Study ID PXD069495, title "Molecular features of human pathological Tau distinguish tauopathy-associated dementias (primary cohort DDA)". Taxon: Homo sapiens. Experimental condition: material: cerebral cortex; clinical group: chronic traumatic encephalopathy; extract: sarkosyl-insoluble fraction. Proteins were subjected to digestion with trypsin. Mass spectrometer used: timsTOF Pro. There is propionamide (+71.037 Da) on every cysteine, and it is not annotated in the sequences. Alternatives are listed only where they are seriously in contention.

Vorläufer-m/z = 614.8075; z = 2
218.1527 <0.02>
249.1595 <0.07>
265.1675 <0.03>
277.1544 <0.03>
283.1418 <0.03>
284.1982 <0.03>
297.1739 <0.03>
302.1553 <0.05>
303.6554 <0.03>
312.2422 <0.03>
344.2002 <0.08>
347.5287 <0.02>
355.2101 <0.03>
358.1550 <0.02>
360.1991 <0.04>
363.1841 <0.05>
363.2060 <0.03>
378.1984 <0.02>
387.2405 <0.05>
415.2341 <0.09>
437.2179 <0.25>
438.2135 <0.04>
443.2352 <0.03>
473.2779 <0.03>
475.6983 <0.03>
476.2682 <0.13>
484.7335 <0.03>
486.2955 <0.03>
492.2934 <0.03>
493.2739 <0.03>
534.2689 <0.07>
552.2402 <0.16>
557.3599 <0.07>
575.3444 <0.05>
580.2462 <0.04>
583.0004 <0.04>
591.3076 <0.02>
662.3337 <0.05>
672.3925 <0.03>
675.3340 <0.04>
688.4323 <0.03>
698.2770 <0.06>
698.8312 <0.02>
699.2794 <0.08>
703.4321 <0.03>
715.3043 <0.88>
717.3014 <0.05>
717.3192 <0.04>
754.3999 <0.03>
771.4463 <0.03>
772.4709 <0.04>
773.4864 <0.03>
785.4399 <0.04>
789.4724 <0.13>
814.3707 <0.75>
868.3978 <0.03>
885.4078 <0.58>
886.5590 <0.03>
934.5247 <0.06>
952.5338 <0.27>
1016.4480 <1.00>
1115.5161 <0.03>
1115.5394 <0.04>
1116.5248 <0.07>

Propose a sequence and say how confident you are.
LVMAVYDFDR [99%]

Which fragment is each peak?
- 1016.45: y8
- 715.30: y5
- 814.37: y6
- 885.41: y7
- 437.22: y3
- 552.24: y4
- 415.23: b4
- 344.20: b3
- 698.28: y5-NH3
- 302.16: int(VMA)
- 387.24: a4
- 1115.52: y9
- 358.16: y5++

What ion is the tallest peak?
Ion: y8. m/z: 1016.4480. Corresponds to the last 8 residues (MAVYDFDR), charge 1+.

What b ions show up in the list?
b3 and b4.

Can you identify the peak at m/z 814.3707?
m/z 814.3707 is due to y6, that is, the last 6 residues (VYDFDR), charge 1+.

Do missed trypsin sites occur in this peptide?
No.